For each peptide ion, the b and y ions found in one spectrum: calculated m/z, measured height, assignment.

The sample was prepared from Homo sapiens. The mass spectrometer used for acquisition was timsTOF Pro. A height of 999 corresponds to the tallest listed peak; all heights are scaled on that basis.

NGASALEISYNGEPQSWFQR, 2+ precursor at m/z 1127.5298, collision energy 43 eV
BEGIN PEAKS
[303.178, 363] [y2]
[450.246, 649] [y3]
[514.262, 999] [b6]
[636.325, 484] [y4]
[643.305, 458] [b7]
[723.357, 604] [y5]
[756.389, 490] [b8]
[948.469, 668] [y7]
[1006.484, 121] [b10]
[1120.527, 305] [b11]
[1134.533, 375] [y9]
END PEAKS

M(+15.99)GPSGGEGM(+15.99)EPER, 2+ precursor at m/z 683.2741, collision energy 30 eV
BEGIN PEAKS
[401.214, 999] [y3]
[632.234, 985] [b7]
[734.314, 694] [y6]
[863.356, 846] [y7]
[977.399, 860] [y9]
END PEAKS

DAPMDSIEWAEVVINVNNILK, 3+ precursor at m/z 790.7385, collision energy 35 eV
BEGIN PEAKS
[513.819, 999] [y9 2+]
[530.192, 484] [b5]
[601.367, 280] [y5]
[730.308, 492] [b7]
[814.478, 568] [y7]
[859.350, 333] [b8]
[927.562, 272] [y8]
[1092.572, 810] [y19 2+]
[1116.467, 515] [b10]
END PEAKS

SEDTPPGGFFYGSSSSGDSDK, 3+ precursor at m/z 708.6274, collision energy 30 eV
BEGIN PEAKS
[749.310, 999] [y15 2+]
END PEAKS

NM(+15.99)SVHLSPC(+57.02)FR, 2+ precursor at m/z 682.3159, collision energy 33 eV
BEGIN PEAKS
[262.086, 706] [b2]
[349.118, 554] [b3]
[448.186, 410] [b4]
[482.218, 189] [y3]
[579.271, 315] [y4]
[585.245, 999] [b5]
[666.303, 927] [y5]
[698.329, 166] [b6]
[779.387, 347] [y6]
[785.361, 391] [b7]
[916.446, 576] [y7]
[1015.514, 144] [y8]
[1042.444, 203] [b9]
[1102.546, 423] [y9]
END PEAKS

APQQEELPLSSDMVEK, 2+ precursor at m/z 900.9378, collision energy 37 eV
BEGIN PEAKS
[276.155, 879] [y2]
[554.257, 999] [b5]
[796.384, 570] [b7]
[893.436, 718] [b8]
[908.439, 537] [y8]
END PEAKS

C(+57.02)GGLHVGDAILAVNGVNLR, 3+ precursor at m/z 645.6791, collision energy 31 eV
BEGIN PEAKS
[398.674, 548] [b8 2+]
[402.246, 346] [y3]
[434.193, 394] [b9 2+]
[490.735, 999] [b10 2+]
[525.224, 121] [b5]
[547.277, 404] [b11 2+]
[558.336, 340] [y5]
[582.795, 313] [b12 2+]
[624.292, 84] [b6]
[632.329, 269] [b13 2+]
[672.379, 383] [y6]
[771.447, 387] [y7]
[842.484, 397] [y8]
[867.378, 303] [b9]
[955.568, 316] [y9]
[980.462, 219] [b10]
[1093.546, 272] [b11]
[1164.583, 357] [b12]
END PEAKS

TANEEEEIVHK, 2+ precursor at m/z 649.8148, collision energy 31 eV
BEGIN PEAKS
[284.172, 838] [y2]
[287.135, 669] [b3]
[383.240, 902] [y3]
[416.178, 749] [b4]
[496.324, 483] [y4]
[545.220, 540] [b5]
[625.367, 411] [y5]
[754.409, 999] [y6]
[883.452, 596] [y7]
[916.389, 830] [b8]
[1012.495, 508] [y8]
[1015.458, 290] [b9]
[1126.537, 403] [y9]
[1197.575, 89] [y10]
END PEAKS

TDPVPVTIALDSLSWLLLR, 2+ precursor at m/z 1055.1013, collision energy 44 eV
BEGIN PEAKS
[401.287, 787] [y3]
[413.203, 699] [b4]
[514.371, 999] [y4]
[609.324, 822] [b6]
[700.450, 451] [y5]
[710.372, 725] [b7]
[787.482, 186] [y6]
[823.456, 80] [b8]
[894.493, 300] [b9]
[1007.577, 796] [b10]
[1102.625, 575] [y9]
[1215.710, 619] [y10]
[1286.747, 619] [y11]
[1500.878, 787] [y13]
END PEAKS